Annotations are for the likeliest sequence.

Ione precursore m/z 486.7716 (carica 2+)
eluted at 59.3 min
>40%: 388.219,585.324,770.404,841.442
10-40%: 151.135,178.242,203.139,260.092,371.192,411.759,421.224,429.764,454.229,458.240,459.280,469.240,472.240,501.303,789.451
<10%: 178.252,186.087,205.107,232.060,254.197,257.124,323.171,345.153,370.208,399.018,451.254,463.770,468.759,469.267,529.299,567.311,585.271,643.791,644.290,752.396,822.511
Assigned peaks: 203.139 y2 +AL; 388.219 y4 +GQ; 501.303 y5 +I; 472.240 b5; 585.324 b6 +I; 770.404 b8 +GQ; 841.442 b9 +A; 370.208 y4-H2O; 371.192 y4-NH3; 454.229 b5-H2O; 567.311 b6-H2O; 752.396 b8-H2O; 186.087 internal GQ; 257.124 internal GQA
Match: SPSSLIGQAL 90%
Molecular formula: C42H73N11O15
Monoisotopic mass: 971.5288 Da
Error: -0.1 ppm
Share of listed intensity explained: 58%
Bonds covered: 4 of 9
Taxon: Homo sapiens
Stretches of unproven order: S1-L5, G7-Q8

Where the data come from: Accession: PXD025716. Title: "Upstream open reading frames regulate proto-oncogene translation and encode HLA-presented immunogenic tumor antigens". Organism: Homo sapiens. Experimental condition: material: CD34-enriched hematopoietic progenitor cells from mobilized blood; clinical group: benign (no hematological malignancy); extract: HLA class I peptides (W6/32 immunoaffinity); method: nano-LC-MS/MS, Orbitrap Fusion Lumos, CID, positive. These are peptides measured without any protease digest. The method of fragmentation was CID.